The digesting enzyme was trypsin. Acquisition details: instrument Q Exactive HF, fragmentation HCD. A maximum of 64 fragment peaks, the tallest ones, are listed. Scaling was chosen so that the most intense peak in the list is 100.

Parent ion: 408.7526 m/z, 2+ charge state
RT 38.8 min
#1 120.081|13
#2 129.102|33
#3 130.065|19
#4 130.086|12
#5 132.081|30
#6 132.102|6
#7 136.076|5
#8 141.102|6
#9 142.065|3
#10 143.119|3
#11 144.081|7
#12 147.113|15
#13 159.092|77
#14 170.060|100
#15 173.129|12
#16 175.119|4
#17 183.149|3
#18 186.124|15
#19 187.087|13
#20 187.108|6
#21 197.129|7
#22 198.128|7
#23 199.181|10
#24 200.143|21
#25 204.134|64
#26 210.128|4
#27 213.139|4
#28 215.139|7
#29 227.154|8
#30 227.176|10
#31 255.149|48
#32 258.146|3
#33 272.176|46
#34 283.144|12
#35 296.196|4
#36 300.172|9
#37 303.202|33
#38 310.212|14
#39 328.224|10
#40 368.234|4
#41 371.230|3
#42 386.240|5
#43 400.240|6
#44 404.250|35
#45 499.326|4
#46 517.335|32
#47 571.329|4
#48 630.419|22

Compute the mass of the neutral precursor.
The calculation (m/z − 1.00728) × 2 returns 815.491 Da.

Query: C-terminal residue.
K, lysine.

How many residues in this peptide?
Residues: 7.

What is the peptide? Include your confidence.
WLITVGK (0.99)

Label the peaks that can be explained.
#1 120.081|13 none
#2 129.102|33 y1-H2O
#3 130.065|19 none
#4 130.086|12 y1-NH3
#5 132.081|30 none
#6 132.102|6 none
#7 136.076|5 none
#8 141.102|6 none
#9 142.065|3 none
#10 143.119|3 none
#11 144.081|7 none
#12 147.113|15 y1
#13 159.092|77 imm(W)
#14 170.060|100 none
#15 173.129|12 none
#16 175.119|4 none
#17 183.149|3 none
#18 186.124|15 y2-H2O
#19 187.087|13 none
#20 187.108|6 y2-NH3
#21 197.129|7 internal IT-H2O
#22 198.128|7 none
#23 199.181|10 internal LI-CO
#24 200.143|21 none
#25 204.134|64 y2
#26 210.128|4 none
#27 213.139|4 none
#28 215.139|7 internal IT
#29 227.154|8 none
#30 227.176|10 internal LI
#31 255.149|48 none
#32 258.146|3 internal TVG
#33 272.176|46 a2
#34 283.144|12 none
#35 296.196|4 none
#36 300.172|9 b2
#37 303.202|33 y3
#38 310.212|14 internal LIT-H2O
#39 328.224|10 internal LIT
#40 368.234|4 none
#41 371.230|3 internal ITVG
#42 386.240|5 y4-H2O
#43 400.240|6 p-NH3++
#44 404.250|35 y4
#45 499.326|4 y5-H2O
#46 517.335|32 y5
#47 571.329|4 none
#48 630.419|22 y6